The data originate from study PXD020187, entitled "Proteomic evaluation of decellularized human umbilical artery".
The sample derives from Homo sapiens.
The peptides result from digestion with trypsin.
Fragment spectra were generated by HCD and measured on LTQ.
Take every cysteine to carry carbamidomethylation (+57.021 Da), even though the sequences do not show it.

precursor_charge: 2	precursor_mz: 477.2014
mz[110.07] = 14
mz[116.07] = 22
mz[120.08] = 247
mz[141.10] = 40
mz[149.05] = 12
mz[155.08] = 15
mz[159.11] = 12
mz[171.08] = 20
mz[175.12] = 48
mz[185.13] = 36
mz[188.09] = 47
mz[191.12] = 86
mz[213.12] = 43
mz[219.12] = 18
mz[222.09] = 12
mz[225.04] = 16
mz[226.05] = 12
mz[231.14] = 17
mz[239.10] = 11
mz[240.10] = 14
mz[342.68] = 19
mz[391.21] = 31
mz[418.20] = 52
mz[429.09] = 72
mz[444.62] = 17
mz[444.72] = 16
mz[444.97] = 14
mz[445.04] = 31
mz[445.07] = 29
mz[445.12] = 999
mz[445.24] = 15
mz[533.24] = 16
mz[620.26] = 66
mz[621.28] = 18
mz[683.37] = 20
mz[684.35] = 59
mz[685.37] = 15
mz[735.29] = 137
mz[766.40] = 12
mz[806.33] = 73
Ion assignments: 120.08 immonium F; 175.12 y1; 191.12 a2; 219.12 b2; 418.20 y3; 533.24 y4; 620.26 y5; 735.29 y6; 806.33 y7
Putative peptide: FADSDQDR 99%
Theoretical neutral mass: 952.3886 Da; Backbone bonds with an ion: 6 of 7; From protein: Caveolin-2 (CAV2, P51636); Organism: Homo sapiens; Residues whose order the peaks leave open: Q6-D7